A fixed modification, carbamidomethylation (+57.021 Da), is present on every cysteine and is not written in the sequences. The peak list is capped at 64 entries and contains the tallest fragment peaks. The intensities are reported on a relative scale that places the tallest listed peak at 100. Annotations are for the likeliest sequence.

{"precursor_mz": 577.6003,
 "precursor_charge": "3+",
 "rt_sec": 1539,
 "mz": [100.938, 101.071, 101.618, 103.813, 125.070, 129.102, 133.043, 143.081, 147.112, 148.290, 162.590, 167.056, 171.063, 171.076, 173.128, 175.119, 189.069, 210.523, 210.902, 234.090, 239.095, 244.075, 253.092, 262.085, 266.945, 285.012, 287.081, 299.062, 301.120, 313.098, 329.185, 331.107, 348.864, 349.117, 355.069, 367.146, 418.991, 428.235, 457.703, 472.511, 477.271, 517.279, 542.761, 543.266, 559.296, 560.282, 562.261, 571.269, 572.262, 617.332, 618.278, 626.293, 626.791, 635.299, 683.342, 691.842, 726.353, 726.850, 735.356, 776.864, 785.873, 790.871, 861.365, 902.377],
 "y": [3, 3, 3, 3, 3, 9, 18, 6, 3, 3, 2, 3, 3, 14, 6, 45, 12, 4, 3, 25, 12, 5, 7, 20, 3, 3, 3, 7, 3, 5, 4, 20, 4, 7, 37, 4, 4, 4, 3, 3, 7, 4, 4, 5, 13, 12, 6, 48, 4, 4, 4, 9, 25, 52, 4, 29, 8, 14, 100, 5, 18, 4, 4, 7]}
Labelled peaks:
imm. Q: 101.071
a1: 133.043
y1: 175.119
a2: 234.090
b2-H2O: 244.075
b2: 262.085
b3-H2O: 331.107
b3: 349.117
y3-H2O: 428.235
y7 2+: 457.703
y9 2+: 542.761
y4-H2O: 543.266
y10-H2O 2+: 562.261
y10 2+: 571.269
y11-H2O 2+: 626.293
y11-NH3 2+: 626.791
y11 2+: 635.299
y12 2+: 691.842
y13-H2O 2+: 726.353
y13-NH3 2+: 726.850
y13 2+: 735.356
y14 2+: 785.873
Possible identities:
#1 CTSIQGGLSHEDRDR (99%)
From protein: RNA helicase (AXG93_1923s1700, A0A176VDJ7)
Residues: 422-436
Taxon: Marchantia polymorpha
Observed mass: 1729.779 Da

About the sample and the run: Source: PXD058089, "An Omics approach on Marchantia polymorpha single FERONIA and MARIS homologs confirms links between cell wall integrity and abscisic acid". Taxonomy: Marchantia polymorpha. Recorded for this sample: run type: fraction series; material: thallus with rhizoids; pooled conditions: Tak-1, Tak-2, Mpfer-1, Mpmri-1; extract: strong cation exchange fractionation; fraction: SCX fraction 8. Cleaved with trypsin. The measurements used Q Exactive Plus as the mass spectrometer and HCD for fragmentation.